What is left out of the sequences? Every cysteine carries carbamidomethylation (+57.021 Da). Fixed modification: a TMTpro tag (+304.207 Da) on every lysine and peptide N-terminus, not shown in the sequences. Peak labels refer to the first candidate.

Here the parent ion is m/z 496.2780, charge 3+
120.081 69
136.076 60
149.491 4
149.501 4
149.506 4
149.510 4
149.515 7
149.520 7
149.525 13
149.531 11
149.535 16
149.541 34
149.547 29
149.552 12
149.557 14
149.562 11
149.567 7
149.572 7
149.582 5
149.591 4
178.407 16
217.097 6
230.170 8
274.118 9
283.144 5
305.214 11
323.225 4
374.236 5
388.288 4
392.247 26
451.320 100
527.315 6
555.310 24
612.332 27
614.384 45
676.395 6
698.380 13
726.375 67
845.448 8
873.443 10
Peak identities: [(451.320, "y1"), (614.384, "y2"), (392.247, "b1"), (555.310, "b2"), (612.332, "b3"), (726.375, "b4"), (873.443, "b5"), (527.315, "a2"), (698.380, "a4"), (845.448, "a5"), (120.081, "imm F"), (136.076, "imm Y"), (305.214, "tag ion")]
Peptide candidates:
1) SYGNFYK [secure, 99%]
Mods: only the fixed ones; Error: +0.6 ppm; Explained intensity: 65%; Backbone bonds with an ion: 6 of 6; From protein: 3'-5' exoribonuclease 1 (ERI1, Q8IV48); Location: 263-269; Residues whose order the peaks leave open: none

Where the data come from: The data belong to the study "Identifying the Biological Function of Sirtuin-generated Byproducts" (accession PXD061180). This one is from Homo sapiens. Recorded for this sample: strain: HCT116; material: cell lysate; extract: soluble fraction after 48-58 °C heat gradient; multiplexed treatments: water control, O-acetyl-ADP-ribose, ADP-ribose, nicotinamide, NAD, AMP (1 mM each). Cleaved with trypsin. Acquisition details: instrument Orbitrap Fusion Lumos, fragmentation HCD.